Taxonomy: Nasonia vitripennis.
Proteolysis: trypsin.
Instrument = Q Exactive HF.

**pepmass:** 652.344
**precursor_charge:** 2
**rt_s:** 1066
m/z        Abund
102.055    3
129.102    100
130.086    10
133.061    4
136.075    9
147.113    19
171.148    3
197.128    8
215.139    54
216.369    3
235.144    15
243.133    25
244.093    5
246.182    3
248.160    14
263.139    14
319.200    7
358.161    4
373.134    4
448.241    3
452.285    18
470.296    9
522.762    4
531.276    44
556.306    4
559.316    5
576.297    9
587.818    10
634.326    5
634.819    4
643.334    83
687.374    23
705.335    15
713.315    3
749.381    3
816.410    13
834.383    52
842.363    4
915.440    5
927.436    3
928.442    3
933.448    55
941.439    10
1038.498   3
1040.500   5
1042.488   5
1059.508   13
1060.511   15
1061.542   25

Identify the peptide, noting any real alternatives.
EIKVEEQEATK - 99%

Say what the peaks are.
147.113 [y1], 248.160 [y2], 319.200 [y3], 448.241 [y4], 576.297 [y5], 705.335 [y6], 834.383 [y7], 933.448 [y8], 1061.542 [y9], 531.276 [y9²⁺], 587.818 [y10²⁺], 243.133 [b2], 470.296 [b4], 129.102 [y1-H2O], 130.086 [y1-NH3], 915.440 [y8-H2O], 522.762 [y9-NH3²⁺], 452.285 [b4-H2O], 1038.498 [b9-H2O], 102.055 [a1], 215.139 [a2], 643.334 [prec-H2O²⁺]
Further peaks fit a co-eluting peptide: LEDQEGANAQVK (2+, m/z 651.32): 246.182 [y2], 358.161 [b3], 559.316 [y5], 687.374 [y7], 1059.508 [y10]